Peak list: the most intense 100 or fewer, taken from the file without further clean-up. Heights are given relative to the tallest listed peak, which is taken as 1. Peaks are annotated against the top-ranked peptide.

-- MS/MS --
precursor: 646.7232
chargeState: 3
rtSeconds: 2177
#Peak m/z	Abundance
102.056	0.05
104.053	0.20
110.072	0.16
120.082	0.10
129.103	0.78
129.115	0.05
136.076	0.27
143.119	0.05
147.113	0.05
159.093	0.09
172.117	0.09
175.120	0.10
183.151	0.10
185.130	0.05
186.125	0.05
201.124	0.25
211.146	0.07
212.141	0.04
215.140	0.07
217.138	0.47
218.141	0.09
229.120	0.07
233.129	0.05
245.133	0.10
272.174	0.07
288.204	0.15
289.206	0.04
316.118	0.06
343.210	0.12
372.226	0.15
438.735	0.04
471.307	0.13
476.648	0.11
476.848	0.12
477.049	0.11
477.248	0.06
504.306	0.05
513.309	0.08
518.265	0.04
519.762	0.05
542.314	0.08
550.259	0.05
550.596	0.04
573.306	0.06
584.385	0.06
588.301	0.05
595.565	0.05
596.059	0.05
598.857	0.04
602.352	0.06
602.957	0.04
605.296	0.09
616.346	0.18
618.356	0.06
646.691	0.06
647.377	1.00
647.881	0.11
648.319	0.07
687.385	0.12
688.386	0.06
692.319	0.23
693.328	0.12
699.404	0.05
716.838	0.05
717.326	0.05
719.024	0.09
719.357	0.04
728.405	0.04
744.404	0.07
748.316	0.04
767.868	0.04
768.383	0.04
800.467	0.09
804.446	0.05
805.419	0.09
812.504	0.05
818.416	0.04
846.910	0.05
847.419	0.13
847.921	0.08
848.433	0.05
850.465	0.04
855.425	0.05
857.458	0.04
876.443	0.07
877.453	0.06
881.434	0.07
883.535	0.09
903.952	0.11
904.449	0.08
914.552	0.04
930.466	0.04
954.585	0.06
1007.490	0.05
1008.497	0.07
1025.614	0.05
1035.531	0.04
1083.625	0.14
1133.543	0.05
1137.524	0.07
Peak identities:
mz,ion
147.113,y1 +K
372.226,y3 +PQ
616.346,y5 +PF
687.385,y6 +A
800.467,y7 +L
542.314,y15^3+
186.125,b2 +KG
1025.614,b10
513.309,b10^2+
129.103,y1-18
699.404,y13-17^2+
804.446,y15-17^2+
504.306,b10-18^2+
102.056,imm(E)
120.082,imm(F)
688.386,y6 isotope
Suggested sequence: KGKPLSELATLLAPFPQK [0.90]
Mods: none
Precursor mass error: +6.6 ppm
Share of listed intensity explained: 20%
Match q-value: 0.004
Protein match: Phosphoglucosamine mutase (glmM, A0A4P6HRG0)
Protein positions: 359-376
Measured neutral mass: 1937.148 Da
Stretches of unproven order: K1-G2, P4-T10, P14-F15, P16-Q17

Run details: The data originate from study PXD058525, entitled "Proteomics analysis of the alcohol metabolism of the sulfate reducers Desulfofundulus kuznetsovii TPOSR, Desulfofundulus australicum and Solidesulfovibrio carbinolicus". The sample: material: cells; genotype: wild type; treatment: electron donor: methanol; dose: 20 mM; medium: sulfate basal medium with cobalt and vitamin B12; time: mid-exponential phase. Digestion of the proteins employed trypsin. Tandem mass spectra were obtained on Orbitrap Exploris 480 by means of HCD fragmentation.